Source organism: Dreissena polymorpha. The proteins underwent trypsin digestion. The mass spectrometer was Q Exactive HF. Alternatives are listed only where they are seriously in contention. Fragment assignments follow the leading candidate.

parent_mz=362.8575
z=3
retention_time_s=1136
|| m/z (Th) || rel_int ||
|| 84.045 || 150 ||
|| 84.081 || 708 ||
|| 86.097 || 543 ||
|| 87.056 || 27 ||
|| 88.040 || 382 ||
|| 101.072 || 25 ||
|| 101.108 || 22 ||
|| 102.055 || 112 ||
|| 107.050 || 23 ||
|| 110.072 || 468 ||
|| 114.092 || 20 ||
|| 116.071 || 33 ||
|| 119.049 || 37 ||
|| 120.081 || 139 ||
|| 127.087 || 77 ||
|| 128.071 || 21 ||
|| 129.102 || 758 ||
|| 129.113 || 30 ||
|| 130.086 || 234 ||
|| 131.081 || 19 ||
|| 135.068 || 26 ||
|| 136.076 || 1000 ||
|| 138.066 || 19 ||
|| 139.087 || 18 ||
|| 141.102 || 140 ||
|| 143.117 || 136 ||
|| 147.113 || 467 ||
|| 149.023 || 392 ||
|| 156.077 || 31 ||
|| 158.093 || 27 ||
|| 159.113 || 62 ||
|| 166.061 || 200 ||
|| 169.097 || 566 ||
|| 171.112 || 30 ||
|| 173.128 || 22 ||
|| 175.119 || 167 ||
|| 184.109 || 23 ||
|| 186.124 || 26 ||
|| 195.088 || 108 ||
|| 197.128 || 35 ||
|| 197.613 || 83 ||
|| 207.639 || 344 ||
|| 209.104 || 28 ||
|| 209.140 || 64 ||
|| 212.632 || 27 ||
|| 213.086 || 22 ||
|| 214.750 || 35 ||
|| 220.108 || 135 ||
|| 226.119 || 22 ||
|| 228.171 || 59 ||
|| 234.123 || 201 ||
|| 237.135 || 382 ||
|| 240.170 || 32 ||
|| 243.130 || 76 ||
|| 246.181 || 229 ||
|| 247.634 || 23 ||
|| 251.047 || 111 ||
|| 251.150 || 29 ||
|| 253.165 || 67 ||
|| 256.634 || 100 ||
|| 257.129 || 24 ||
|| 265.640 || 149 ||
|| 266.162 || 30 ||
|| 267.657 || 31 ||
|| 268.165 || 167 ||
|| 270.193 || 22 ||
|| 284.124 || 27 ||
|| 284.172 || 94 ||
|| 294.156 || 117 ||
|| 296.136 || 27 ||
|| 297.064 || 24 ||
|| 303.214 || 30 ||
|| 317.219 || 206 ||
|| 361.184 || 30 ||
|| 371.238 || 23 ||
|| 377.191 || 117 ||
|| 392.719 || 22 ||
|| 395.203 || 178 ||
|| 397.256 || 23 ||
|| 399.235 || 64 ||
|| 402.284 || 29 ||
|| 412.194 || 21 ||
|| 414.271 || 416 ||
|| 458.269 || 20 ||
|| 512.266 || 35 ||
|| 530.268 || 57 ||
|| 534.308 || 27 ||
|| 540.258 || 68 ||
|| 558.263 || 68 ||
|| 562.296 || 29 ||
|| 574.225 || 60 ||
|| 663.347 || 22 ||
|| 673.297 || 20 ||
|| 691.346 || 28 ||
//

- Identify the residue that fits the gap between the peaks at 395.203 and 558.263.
  The residue matching the gap of 163.060 is tyrosine (Y), residue mass 163.063.

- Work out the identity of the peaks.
  147.113 → y1 +K
246.181 → y2 +V
317.219 → y3 +A
159.113 → y3++
414.271 → y4 +P
207.639 → y4++
237.135 → b2 +VH
294.156 → b3 +G
395.203 → b4 +T
558.263 → b5 +Y
673.297 → b6 +D
129.102 → y1-H2O
130.086 → y1-NH3
228.171 → y2-H2O
377.191 → b4-H2O
540.258 → b5-H2O
412.194 → b8-H2O++
209.140 → a2
266.162 → a3
268.165 → PAV internal
284.124 → DPA internal
296.136 → HGT internal
84.081 → Imm-K-NH3
88.040 → Imm-D
101.108 → Imm-K
110.072 → Imm-H
136.076 → Imm-Y

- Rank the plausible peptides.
  VHGTYDPAVK
ID confidence: 99%
Other possibilities: none found

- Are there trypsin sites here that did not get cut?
  No.

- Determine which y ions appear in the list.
  y1, y2, y3 and y4.

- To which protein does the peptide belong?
  Uncharacterized protein (DPMN_026087, A0A9D4LSK1), residues 41 to 50.

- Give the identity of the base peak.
  Ion: Imm-Y. m/z: 136.076. Corresponds to the immonium ion of tyrosine.